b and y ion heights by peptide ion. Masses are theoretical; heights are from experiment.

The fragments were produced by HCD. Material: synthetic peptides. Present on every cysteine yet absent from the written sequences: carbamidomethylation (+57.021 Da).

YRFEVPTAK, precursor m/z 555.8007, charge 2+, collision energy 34
147.113 44 y1
218.150 41 y2
298.645 3 b4++
319.198 7 y3
320.172 7 b2
348.179 3 b5++
396.706 8 b6++
416.250 32 y4
447.229 4 b7++
467.240 2 b3
482.748 1 b8++
515.319 6 y5
596.283 69 b4
644.361 1 y6
695.351 100 b5
791.430 7 y7
792.404 3 b6
893.452 33 b7
964.489 23 b8

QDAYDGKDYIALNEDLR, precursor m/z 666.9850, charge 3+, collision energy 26
175.119 8 y1
244.093 19 b2
288.203 54 y2
315.130 13 b3
323.661 2 y5++
380.203 8 y6++
403.230 9 y3
415.722 3 y7++
447.185 1 b8++
472.264 1 y8++
478.193 2 b4
528.717 6 b9++
532.273 18 y4
585.259 4 b10++
593.220 3 b5
620.778 6 b11++
646.315 92 y5
675.357 2 y11++
677.320 2 b12++
703.867 15 y12++
759.400 61 y6
761.381 15 y13++
778.337 2 b7
830.437 100 y7
842.912 15 y14++
856.376 3 b15++
878.431 23 y15++
893.364 2 b8
935.945 15 y16++
943.521 15 y8
1056.427 8 b9
1106.584 6 y9
1169.511 3 b10
1221.611 6 y10
1240.548 4 b11
1353.632 1 b12

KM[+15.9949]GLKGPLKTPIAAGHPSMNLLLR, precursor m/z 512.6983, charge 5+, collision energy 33
175.119 78 y1
288.203 80 y2
357.551 7 b10+++
389.902 24 b11+++
401.287 70 y3
446.243 10 b4
472.273 41 y8++
485.299 19 b9++
497.282 8 y14+++
514.371 21 y4
535.823 34 b10++
540.803 14 y9++
569.313 16 y10++
574.338 15 b5
584.350 11 b11++
601.010 19 b18+++
604.832 25 y11++
628.414 20 y5
640.351 92 y12++
682.704 16 b20+++
696.893 18 y13++
740.439 10 b15++
745.419 22 y14++
759.455 17 y6
846.487 23 y7
943.539 100 y8